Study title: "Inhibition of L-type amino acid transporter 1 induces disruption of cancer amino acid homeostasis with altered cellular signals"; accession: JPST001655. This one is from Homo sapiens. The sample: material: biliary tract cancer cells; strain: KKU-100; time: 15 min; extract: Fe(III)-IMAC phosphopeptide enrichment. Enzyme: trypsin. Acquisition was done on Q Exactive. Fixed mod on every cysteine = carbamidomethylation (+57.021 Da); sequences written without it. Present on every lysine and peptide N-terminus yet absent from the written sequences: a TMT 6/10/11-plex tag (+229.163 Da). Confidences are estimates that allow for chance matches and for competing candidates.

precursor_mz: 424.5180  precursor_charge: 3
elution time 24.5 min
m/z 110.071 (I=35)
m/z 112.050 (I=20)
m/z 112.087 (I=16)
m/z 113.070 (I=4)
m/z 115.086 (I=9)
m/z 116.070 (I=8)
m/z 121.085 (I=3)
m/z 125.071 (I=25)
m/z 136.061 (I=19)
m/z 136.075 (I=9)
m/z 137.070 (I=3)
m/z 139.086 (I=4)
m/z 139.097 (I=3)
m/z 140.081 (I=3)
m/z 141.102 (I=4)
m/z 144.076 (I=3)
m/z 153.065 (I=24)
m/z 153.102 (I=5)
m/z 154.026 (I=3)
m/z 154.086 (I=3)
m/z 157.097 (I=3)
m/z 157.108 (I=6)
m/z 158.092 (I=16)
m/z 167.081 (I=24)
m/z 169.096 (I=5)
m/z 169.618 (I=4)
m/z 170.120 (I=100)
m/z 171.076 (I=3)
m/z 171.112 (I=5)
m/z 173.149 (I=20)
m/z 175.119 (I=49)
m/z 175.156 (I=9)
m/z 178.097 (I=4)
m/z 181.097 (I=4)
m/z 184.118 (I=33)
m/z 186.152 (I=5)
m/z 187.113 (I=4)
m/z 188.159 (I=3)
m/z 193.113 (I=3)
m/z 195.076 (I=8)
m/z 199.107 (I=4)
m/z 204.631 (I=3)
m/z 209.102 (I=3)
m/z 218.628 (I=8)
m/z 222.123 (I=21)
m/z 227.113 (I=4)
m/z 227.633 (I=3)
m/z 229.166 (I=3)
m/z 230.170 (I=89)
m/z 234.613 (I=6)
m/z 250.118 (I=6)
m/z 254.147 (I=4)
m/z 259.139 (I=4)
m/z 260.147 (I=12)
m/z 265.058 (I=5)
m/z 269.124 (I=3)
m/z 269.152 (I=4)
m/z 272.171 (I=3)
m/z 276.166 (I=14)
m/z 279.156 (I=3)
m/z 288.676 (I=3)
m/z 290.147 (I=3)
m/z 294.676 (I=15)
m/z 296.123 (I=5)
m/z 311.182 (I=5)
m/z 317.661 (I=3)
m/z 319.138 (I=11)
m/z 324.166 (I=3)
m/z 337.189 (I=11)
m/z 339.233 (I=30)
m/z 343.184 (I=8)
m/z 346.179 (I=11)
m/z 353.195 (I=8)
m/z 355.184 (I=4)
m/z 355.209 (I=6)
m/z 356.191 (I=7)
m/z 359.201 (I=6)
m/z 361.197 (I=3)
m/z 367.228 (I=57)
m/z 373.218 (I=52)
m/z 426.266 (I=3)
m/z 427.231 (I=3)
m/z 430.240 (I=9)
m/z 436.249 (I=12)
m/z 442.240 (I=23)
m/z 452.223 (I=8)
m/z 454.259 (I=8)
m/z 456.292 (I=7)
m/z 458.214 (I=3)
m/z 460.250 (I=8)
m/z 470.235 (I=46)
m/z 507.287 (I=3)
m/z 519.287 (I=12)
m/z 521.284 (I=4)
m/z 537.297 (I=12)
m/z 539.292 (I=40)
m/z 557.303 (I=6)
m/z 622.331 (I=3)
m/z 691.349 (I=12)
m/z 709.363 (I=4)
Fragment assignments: Imm-H (110.071); Imm-R-NH3 (112.087); y(1)-H2O (157.108); y(1)-NH3 (158.092); y(1) (175.119); b(1)^2 (184.118); y(3)^2 (187.113); b(2)-H2O^2 (218.628); b(2)^2 (227.633); tag ion (230.170); y(2)-NH3 (259.139); b(3)-H3PO4^2 (269.152); y(2) (276.166); y(5)^2 (319.138); a(1) (339.233); y(3)-H2O (355.209); y(3)-NH3 (356.191); b(1) (367.228); y(3) (373.218); a(2) (426.266); b(2)-H2O (436.249); y(4)-H3PO4 (442.240); b(2) (454.259); b(3)-H3PO4 (537.297); y(5)-H3PO4 (539.292)
Putative peptide: HST[Phospho]PS[Phospho]PTR - 0.95
PTMs: phosphorylation on T3 and phosphorylation on S5
Matched intensity: 46%
Bonds covered: 6 of 7
From protein: E3 SUMO-protein ligase RanBP2 (RANBP2, P49792)
Position in protein: 777-784
Species: Homo sapiens
Precursor neutral mass: 1270.532 Da
Order taken from the database: P4-S5